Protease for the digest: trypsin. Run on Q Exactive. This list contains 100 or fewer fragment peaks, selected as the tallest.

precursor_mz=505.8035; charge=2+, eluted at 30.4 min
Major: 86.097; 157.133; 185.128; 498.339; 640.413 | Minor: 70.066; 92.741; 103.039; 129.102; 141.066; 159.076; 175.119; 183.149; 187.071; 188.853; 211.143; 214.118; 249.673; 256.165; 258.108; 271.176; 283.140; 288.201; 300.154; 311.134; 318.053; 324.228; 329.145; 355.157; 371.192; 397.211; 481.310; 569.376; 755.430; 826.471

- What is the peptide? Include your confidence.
  #1 DALAALPALR (near certain)

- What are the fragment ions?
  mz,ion
70.066,P immonium
86.097,L/I immonium
159.076,a2
175.119,y1
187.071,b2
256.165,int(ALA)
271.176,y2-NH3
288.201,y2
300.154,b3
371.192,b4
569.376,y5
640.413,y6